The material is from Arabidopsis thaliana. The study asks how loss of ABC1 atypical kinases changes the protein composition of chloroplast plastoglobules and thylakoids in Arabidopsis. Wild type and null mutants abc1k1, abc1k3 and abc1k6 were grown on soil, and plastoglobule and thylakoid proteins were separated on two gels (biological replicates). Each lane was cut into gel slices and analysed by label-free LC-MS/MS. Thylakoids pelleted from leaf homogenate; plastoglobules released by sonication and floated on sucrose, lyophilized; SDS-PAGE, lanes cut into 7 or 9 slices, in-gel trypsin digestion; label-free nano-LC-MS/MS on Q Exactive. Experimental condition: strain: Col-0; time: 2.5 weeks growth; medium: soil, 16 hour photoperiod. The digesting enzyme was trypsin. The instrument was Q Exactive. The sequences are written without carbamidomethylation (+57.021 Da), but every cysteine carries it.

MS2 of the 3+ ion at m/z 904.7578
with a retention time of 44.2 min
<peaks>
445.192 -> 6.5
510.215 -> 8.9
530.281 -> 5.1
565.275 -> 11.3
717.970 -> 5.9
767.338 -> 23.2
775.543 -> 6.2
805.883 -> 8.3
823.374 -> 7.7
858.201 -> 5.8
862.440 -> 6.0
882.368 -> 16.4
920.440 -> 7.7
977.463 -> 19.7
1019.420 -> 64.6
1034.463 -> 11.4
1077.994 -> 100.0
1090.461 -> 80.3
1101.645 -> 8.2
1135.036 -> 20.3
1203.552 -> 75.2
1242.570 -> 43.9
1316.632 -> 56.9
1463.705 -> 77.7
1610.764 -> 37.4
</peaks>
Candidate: VETDLSNDDLFFLLAHDSDEFNR
Conf.: firm
Modifications: none | Calculated monoisotopic mass: 2711.2351 Da | Explained intensity: 91% | Bonds covered: 15 of 22 | Precursor neutral mass: 2711.252 Da | Stretches of unproven order: V1-E2, T3-D4, S18-D19, E20-R23
Annotated peaks:
- b_4, 445.192
- y_8^2, 510.215
- y_4, 565.275
- y_6, 767.338
- y_13^2, 805.883
- y_14^2, 862.440
- y_7, 882.368
- y_16^2, 977.463
- y_8, 1019.420
- y_17^2, 1034.463
- y_18^2, 1077.994
- y_9, 1090.461
- y_10, 1203.552
- y_21^2, 1242.570
- y_11, 1316.632
- y_12, 1463.705
- y_13, 1610.764